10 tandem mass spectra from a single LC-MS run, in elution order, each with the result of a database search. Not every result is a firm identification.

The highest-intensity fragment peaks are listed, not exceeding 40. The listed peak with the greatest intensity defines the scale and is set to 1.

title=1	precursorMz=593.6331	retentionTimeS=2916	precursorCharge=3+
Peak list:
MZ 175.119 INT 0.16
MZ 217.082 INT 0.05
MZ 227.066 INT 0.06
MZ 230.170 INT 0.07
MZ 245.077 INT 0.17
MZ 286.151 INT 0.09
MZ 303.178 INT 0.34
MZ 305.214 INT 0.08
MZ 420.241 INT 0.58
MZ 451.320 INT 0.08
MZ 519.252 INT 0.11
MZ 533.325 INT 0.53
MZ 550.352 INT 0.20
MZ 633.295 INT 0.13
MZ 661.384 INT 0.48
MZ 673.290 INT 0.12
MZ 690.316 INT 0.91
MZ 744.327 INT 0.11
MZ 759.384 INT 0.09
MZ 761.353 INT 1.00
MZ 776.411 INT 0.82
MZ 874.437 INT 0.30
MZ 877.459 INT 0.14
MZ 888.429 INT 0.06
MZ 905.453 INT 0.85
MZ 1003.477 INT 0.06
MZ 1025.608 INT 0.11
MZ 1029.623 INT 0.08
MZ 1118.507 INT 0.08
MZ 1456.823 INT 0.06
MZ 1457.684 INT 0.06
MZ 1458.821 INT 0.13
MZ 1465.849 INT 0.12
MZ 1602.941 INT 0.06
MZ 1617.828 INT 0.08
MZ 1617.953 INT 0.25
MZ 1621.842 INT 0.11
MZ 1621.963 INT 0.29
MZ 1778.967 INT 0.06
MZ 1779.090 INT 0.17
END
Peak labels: y1+ +R at 175.119 | y2+ +Q at 303.178 | y4+ +SE at 519.252 | y5+ +N at 633.295 | y6+ +G at 690.316 | y7+ +A at 761.353 | y8+ +L at 874.437 | y9+ +E at 1003.477 | y10+ +D at 1118.507 | b1+ +(tmtpro)-D at 420.241 | b2+ +L at 533.325 | b3+ +Q at 661.384 | b4+ +D at 776.411 | b5+ +E at 905.453 | y2-NH3+ at 286.151 | y6-NH3+ at 673.290 | y7-NH3+ at 744.327 | b4-NH3+ at 759.384 | b5-NH3+ at 888.429 | a5+ at 877.459 | internal-SE at 217.082 | internal-DE-H2O at 227.066 | internal-DE at 245.077 | cleaved tag at 305.214
Best hit: (tmtpro)-DLQDELAGNSEQR
Reliability: firm, 99%
Next best: none
Error: +0.4 ppm | Share of listed intensity explained: 79%

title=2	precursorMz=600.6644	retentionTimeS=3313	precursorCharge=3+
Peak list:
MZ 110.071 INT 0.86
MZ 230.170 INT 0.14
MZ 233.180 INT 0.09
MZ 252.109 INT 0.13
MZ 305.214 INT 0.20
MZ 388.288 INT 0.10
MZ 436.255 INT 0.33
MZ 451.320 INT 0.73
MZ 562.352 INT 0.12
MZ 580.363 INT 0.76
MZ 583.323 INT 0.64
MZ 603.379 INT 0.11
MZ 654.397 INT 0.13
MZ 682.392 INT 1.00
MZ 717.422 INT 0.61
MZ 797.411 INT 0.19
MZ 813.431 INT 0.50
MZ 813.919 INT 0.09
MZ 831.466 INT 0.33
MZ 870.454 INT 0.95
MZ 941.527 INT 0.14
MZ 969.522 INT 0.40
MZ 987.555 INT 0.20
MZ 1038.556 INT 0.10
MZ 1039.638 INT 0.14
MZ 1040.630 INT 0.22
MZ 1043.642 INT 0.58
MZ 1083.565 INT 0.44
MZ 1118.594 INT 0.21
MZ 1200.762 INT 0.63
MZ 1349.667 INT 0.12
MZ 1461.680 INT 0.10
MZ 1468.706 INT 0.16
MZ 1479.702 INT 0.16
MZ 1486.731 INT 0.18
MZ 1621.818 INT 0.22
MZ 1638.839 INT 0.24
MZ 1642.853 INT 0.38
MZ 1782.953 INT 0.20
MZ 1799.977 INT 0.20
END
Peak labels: y1+ +K(tmtpro) at 451.320 | y2+ +E at 580.363 | y3+ +H at 717.422 | y4+ +N at 831.466 | y6+ +GV at 987.555 | y7+ +M at 1118.594 | b1+ +(tmtpro)-M at 436.255 | b2+ +F at 583.323 | b3+ +V at 682.392 | b4+ +M at 813.431 | b5+ +G at 870.454 | b6+ +V at 969.522 | b7+ +N at 1083.565 | b9+ +HE at 1349.667 | y2-H2O+ at 562.352 | a3+ at 654.397 | a6+ at 941.527 | precursor+ at 1799.977 | internal-NH at 252.109 | immonium H at 110.071 | cleaved tag at 305.214
Best hit: (tmtpro)-MFVMGVNHEK(tmtpro)
Reliability: firm, 99%
Next best: none
Error: -0.3 ppm | Share of listed intensity explained: 69%

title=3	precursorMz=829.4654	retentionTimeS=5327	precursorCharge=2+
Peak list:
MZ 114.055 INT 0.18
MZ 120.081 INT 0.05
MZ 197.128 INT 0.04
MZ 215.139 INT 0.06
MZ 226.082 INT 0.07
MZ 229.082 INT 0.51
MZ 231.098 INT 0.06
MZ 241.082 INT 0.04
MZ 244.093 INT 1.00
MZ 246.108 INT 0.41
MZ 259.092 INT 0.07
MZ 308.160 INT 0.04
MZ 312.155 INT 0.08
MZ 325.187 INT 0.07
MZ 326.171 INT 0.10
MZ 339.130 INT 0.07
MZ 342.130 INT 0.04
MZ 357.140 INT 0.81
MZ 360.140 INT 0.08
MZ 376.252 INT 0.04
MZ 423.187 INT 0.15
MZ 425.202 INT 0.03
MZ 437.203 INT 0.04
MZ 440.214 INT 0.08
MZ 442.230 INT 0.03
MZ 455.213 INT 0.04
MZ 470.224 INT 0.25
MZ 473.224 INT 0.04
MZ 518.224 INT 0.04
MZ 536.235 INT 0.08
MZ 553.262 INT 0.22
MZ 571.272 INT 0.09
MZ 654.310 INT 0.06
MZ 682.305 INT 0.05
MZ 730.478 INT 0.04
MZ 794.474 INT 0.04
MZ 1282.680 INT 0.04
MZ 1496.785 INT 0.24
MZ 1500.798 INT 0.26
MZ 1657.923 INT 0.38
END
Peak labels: y11+ at 1282.680 | b1+ +(tmtpro)-A at 376.252 | b5+ at 794.474 | precursor+ at 1657.923 | immonium F at 120.081
Best hit: (tmtpro)-ALSAFFVENSLR
Reliability: tentative, 60%
Next best: none

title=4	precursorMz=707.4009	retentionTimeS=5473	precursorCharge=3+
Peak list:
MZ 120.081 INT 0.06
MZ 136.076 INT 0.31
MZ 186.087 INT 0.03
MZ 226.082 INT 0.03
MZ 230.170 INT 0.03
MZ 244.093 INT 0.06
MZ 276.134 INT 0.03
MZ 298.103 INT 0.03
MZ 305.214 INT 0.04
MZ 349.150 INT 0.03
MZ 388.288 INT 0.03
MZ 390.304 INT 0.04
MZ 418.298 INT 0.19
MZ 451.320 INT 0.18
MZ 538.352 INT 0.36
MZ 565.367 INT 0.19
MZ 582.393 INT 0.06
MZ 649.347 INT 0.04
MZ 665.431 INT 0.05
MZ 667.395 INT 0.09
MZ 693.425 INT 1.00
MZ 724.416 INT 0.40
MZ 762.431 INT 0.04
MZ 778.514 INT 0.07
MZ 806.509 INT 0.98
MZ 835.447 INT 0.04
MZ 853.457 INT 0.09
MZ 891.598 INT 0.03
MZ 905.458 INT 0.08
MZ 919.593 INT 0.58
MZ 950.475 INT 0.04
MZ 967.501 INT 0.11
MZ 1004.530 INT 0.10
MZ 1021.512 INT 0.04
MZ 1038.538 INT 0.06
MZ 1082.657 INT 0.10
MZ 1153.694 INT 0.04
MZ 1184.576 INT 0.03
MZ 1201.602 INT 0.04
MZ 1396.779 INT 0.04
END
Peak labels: y1+ +K(tmtpro) at 451.320 | y2+ +S at 538.352 | y3+ +E at 667.395 | y4+ +G at 724.416 | y5+ +E at 853.457 | y6+ +N at 967.501 | y7+ +A at 1038.538 | y8+ +Y at 1201.602 | b1+ +(tmtpro)-I at 418.298 | b2+ +F at 565.367 | b3+ +Q at 693.425 | b4+ +I at 806.509 | b5+ +L at 919.593 | b6+ +Y at 1082.657 | b7+ +A at 1153.694 | b9+ +NE at 1396.779 | y5-H2O+ at 835.447 | y6-NH3+ at 950.475 | y7-NH3+ at 1021.512 | y8-NH3+ at 1184.576 | a1+ at 390.304 | a3+ at 665.431 | a4+ at 778.514 | a5+ at 891.598 | internal-AN at 186.087 | internal-NE-H2O at 226.082 | internal-NE at 244.093 | internal-FQ at 276.134 | internal-YAN at 349.150 | immonium F at 120.081 | immonium Y at 136.076 | cleaved tag at 305.214
Best hit: (tmtpro)-IFQILYANEGESK(tmtpro)
Reliability: firm, 99%
Next best: none
Error: -0.1 ppm | Share of listed intensity explained: 93%

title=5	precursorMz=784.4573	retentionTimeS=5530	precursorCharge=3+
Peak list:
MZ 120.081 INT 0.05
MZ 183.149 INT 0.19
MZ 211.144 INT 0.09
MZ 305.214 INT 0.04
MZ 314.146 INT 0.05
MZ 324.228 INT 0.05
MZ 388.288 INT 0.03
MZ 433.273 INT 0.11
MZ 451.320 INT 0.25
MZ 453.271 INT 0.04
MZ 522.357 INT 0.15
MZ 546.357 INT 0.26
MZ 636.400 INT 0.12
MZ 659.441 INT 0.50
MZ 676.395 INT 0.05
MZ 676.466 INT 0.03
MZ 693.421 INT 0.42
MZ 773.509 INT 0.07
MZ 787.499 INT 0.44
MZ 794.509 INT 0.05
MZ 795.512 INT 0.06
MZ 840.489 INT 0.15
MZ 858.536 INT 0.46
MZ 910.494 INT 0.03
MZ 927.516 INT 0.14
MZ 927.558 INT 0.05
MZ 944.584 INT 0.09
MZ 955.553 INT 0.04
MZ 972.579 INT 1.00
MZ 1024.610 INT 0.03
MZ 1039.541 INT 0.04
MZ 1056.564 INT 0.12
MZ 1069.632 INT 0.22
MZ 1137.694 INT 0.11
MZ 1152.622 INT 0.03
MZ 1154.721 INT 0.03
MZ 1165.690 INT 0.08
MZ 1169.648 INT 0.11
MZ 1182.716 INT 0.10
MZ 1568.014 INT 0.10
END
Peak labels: y1+ +K(tmtpro) at 451.320 | y2+ +A at 522.357 | y3+ +N at 636.400 | y4+ +G at 693.421 | y5+ +F at 840.489 | y6+ +S at 927.516 | y7+ +E at 1056.564 | y8+ +L at 1169.648 | b1+ +(tmtpro)-Q at 433.273 | b2+ +L at 546.357 | b3+ +L at 659.441 | b4+ +Q at 787.499 | b5+ +A at 858.536 | b6+ +N at 972.579 | b7+ +P at 1069.632 | b8+ +I at 1182.716 | y4-NH3+ at 676.395 | y6-NH3+ at 910.494 | y7-NH3+ at 1039.541 | y8-NH3+ at 1152.622 | b6-NH3+ at 955.553 | b8-NH3+ at 1165.690 | a6+ at 944.584 | a8+ at 1154.721 | internal-PI-CO at 183.149 | internal-PI at 211.144 | internal-QAN at 314.146 | internal-PIL at 324.228 | internal-PILE at 453.271 | immonium F at 120.081 | cleaved tag at 305.214
Best hit: (tmtpro)-QLLQANPILESFGNAK(tmtpro)
Reliability: firm, 99%
Next best: none
Error: -0.2 ppm | Share of listed intensity explained: 91%

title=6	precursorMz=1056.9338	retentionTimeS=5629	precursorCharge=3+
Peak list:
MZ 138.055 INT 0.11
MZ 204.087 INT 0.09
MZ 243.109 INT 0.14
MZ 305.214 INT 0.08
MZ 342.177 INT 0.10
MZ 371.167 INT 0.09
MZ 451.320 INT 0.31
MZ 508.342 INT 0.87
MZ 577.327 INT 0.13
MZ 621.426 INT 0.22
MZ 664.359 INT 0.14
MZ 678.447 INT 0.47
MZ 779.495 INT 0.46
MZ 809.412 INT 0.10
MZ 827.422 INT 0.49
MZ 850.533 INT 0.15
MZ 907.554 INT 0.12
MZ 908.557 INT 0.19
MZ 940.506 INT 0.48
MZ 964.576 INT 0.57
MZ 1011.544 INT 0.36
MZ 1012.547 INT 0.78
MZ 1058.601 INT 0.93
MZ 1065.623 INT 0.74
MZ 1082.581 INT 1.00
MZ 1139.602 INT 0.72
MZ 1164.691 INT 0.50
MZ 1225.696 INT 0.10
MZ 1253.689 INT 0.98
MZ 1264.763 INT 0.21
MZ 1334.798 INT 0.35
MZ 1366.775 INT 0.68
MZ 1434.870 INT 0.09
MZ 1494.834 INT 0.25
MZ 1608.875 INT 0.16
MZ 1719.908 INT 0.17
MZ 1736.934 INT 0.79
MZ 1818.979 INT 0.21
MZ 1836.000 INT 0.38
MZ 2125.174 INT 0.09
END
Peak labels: y1+ +K(tmtpro) at 451.320 | y2+ +G at 508.342 | y3+ +I at 621.426 | y4+ +G at 678.447 | y5+ +T at 779.495 | y6+ +A at 850.533 | y7+ +G at 907.554 | y8+ +G at 964.576 | y9+ +T at 1065.623 | y10+ +V at 1164.691 | y12+ +AV at 1334.798 | b3+ +(tmtpro)-SGQ at 577.327 | b4+ +S at 664.359 | b5+ +Y at 827.422 | b6+ +L at 940.506 | b7+ +A at 1011.544 | b8+ +A at 1082.581 | b9+ +G at 1139.602 | b5-H2O+ at 809.412 | internal-QN at 243.109 | internal-NQV at 342.177 | internal-QNQ at 371.167 | cleaved tag at 305.214
Best hit: (tmtpro)-SGQSYLAAGLLQNQVAVVTGGATGIGK(tmtpro)
Reliability: firm, 99%
Next best: none
Error: -0.1 ppm | Share of listed intensity explained: 58%

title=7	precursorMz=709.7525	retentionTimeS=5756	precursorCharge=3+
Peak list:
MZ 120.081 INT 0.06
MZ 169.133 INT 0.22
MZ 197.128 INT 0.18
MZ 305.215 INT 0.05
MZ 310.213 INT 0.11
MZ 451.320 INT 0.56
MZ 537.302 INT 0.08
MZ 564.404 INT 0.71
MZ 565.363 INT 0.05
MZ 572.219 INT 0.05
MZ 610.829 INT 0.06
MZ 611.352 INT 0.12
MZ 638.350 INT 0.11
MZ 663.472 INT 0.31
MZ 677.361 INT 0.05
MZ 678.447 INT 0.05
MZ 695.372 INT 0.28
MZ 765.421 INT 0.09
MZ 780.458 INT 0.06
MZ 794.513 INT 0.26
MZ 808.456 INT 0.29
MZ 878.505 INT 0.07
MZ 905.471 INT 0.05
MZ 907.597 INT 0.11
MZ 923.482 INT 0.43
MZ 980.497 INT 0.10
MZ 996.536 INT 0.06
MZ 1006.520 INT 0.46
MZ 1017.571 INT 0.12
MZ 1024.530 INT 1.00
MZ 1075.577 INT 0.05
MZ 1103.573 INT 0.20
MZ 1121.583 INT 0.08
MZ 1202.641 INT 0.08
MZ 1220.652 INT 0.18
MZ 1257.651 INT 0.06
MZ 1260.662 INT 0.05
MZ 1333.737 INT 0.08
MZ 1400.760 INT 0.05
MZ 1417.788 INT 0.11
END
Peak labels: y1+ +K(tmtpro) at 451.320 | y2+ +I at 564.404 | y3+ +V at 663.472 | y4+ +M at 794.513 | y5+ +L at 907.597 | b2+ +(tmtpro)-TM at 537.302 | b3+ +T at 638.350 | b4+ +G at 695.372 | b5+ +L at 808.456 | b6+ +D at 923.482 | b7+ +T at 1024.530 | b8+ +P at 1121.583 | b9+ +V at 1220.652 | b10+ +L at 1333.737 | b4-H2O+ at 677.361 | b6-H2O+ at 905.471 | b7-H2O+ at 1006.520 | b8-H2O+ at 1103.573 | b9-H2O+ at 1202.641 | a5+ at 780.458 | a7+ at 996.536 | internal-PV-CO at 169.133 | internal-PV at 197.128 | internal-PVL at 310.213 | cleaved tag at 305.215
Best hit: (tmtpro)-TMTGLDTPVLMVIK(tmtpro)
Reliability: firm, 99%
Next best: none
Error: +0.8 ppm | Share of listed intensity explained: 85%

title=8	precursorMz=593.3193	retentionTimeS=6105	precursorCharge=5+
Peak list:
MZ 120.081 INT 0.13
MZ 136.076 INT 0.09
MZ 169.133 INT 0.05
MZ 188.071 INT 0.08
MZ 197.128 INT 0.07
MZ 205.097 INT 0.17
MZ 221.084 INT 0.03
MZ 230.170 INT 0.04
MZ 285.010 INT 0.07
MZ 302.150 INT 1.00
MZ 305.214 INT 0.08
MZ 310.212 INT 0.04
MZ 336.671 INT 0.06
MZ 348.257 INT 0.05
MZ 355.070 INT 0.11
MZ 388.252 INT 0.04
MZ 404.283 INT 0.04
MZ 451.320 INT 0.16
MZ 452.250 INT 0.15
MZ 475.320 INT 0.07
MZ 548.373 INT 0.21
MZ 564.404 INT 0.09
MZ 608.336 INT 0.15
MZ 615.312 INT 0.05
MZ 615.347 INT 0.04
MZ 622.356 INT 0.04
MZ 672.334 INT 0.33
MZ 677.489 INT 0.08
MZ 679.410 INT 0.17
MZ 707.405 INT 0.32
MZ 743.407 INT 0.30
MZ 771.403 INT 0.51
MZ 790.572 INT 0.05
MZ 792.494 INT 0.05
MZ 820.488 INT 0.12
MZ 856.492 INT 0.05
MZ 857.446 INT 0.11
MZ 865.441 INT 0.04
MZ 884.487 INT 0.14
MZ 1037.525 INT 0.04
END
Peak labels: y1+ +K(tmtpro) at 451.320 | y2+ +P at 548.373 | b1+ +(tmtpro)-V at 404.283 | b2+ +A at 475.320 | b3+ +M(ox) at 622.356 | b5+ +QD at 865.441 | b7+ +AT at 1037.525 | immonium F at 120.081 | cleaved tag at 305.214
Best hit: (tmtpro)-VAM(ox)QDATAQMAMLQFISSGLPK(tmtpro)
Reliability: good, 90%
Next best: none
Error: -0.7 ppm | Share of listed intensity explained: 15%

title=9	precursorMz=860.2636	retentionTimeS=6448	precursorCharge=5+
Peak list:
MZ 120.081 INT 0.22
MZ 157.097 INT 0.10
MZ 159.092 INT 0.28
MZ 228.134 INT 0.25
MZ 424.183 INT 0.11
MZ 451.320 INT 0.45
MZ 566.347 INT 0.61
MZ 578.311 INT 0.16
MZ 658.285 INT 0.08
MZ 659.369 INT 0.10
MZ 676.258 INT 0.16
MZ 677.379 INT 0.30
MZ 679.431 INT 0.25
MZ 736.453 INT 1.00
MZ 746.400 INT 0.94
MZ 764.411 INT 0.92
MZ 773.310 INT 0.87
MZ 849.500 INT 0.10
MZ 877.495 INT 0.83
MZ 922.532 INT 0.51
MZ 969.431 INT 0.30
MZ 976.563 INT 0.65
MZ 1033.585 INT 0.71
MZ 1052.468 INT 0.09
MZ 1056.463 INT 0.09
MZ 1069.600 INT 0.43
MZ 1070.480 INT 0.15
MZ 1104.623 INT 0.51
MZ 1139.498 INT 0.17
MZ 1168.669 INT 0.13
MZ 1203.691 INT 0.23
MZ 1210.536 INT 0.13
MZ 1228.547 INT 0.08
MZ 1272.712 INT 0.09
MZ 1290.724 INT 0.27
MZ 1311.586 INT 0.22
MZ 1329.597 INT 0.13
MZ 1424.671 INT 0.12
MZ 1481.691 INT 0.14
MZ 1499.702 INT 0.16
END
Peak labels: y1+ +K(tmtpro) at 451.320 | y2+ +D at 566.347 | y3+ +L at 679.431 | y4+ +G at 736.453 | y5+ +W at 922.532 | y6+ +F at 1069.600 | y7+ +V at 1168.669 | b3+ +(tmtpro)-EGS at 578.311 | b4+ +V at 677.379 | b5+ +S at 764.411 | b6+ +I at 877.495 | b7+ +V at 976.563 | b8+ +G at 1033.585 | b9+ +A at 1104.623 | b10+ +V at 1203.691 | b11+ +S at 1290.724 | b4-H2O+ at 659.369 | b5-H2O+ at 746.400 | b11-H2O+ at 1272.712 | a6+ at 849.500 | internal-VG at 157.097 | internal-VQ at 228.134 | internal-PPGGD at 424.183 | immonium F at 120.081 | immonium W at 159.092
Best hit: (tmtpro)-EGSVSIVGAVSPPGGDFSDPVTSATLGIVQVFWGLDK(tmtpro)
Reliability: good, 90%
Next best: none
Error: +0.0 ppm | Share of listed intensity explained: 78%

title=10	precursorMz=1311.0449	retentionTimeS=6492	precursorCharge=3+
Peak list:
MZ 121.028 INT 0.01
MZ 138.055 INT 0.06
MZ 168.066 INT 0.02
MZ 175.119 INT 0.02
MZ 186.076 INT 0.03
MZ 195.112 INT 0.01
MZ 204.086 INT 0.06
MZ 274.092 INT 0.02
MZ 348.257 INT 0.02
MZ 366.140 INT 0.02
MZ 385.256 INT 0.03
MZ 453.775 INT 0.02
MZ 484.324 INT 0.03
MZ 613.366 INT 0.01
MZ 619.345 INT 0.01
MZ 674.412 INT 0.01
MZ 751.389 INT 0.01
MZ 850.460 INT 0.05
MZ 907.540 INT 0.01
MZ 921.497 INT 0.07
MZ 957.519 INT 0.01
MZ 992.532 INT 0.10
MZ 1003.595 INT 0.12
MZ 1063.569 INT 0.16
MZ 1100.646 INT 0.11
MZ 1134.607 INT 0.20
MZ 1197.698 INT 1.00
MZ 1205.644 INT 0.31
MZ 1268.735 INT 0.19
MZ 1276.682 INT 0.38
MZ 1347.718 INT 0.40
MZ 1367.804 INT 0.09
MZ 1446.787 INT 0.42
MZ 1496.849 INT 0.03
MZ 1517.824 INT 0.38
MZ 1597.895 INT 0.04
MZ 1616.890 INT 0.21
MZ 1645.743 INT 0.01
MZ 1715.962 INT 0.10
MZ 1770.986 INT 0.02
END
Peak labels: y1+ +R at 175.119 | y3+ +PI at 385.256 | y4+ +V at 484.324 | y5+ +E at 613.366 | y8++ +PPV at 453.775 | y9+ +P at 1003.595 | y10+ +P at 1100.646 | y11+ +P at 1197.698 | y12+ +A at 1268.735 | y13+ +V at 1367.804 | y14+ +E at 1496.849 | y15+ +T at 1597.895 | b6+ at 751.389 | b7+ +V at 850.460 | b8+ +A at 921.497 | b9+ +A at 992.532 | b10+ +A at 1063.569 | b11+ +A at 1134.607 | b12+ +A at 1205.644 | b13+ +A at 1276.682 | b14+ +A at 1347.718 | b15+ +V at 1446.787 | b16+ +A at 1517.824 | b17+ +V at 1616.890 | b18+ +V at 1715.962 | internal-PP at 195.112 | internal-PPPVEV at 619.345
Best hit: (tmtpro)-GSSGASVAAAAAAAVAVVESMVTATEVAPPPPPVEVPIR
Reliability: firm, 99%
Next best: none
Error: +0.8 ppm | Share of listed intensity explained: 93%

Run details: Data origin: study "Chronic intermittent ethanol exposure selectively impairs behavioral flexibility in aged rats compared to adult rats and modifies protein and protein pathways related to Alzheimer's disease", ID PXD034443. The sample derives from Rattus norvegicus. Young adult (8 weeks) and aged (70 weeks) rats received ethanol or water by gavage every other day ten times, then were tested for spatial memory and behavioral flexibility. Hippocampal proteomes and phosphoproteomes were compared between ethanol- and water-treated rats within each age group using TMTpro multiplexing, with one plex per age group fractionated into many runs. Recorded for this sample: material: hippocampus; time: aged (70 weeks old at start); tmt mix: ethanol gavage and water gavage rats; fraction: 5. Cleavage enzyme: trypsin. MS instrument: Q Exactive HF.